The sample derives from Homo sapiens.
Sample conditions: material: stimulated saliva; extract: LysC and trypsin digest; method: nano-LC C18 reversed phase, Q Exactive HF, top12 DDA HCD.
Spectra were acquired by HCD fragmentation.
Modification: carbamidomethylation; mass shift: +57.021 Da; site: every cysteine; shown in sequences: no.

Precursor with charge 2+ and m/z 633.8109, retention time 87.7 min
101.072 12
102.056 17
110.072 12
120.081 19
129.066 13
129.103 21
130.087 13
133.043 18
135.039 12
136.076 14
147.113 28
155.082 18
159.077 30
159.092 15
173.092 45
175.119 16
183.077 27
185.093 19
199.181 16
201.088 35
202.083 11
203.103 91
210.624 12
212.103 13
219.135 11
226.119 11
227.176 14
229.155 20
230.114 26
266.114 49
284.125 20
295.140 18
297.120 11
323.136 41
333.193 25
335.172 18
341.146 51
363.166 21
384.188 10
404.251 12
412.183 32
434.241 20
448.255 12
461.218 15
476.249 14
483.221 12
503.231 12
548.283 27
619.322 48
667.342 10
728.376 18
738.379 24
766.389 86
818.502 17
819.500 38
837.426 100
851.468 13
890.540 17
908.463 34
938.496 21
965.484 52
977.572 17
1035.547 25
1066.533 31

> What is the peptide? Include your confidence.
EATGAAFANTWK
Confidence in the match: high, 99%

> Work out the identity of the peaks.
| m/z | ion |
|---|---|
| 101.072 | internal GA-CO |
| 102.056 | a1 |
| 120.081 | immonium F |
| 129.066 | internal GA |
| 129.103 | y1-H2O |
| 130.087 | y1-NH3 |
| 147.113 | y1 |
| 159.077 | internal TG |
| 159.092 | immonium W |
| 173.092 | a2 |
| 183.077 | b2-H2O |
| 201.088 | b2 |
| 212.103 | internal ATG-H2O |
| 230.114 | internal ATG |
| 284.125 | b3-H2O |
| 333.193 | y2 |
| 341.146 | b4-H2O |
| 412.183 | b5-H2O |
| 434.241 | y3 |
| 483.221 | b6-H2O |
| 548.283 | y4 |
| 619.322 | y5 |
| 766.389 | y6 |
| 837.426 | y7 |
| 908.463 | y8 |
| 965.484 | y9 |
| 1066.533 | y10 |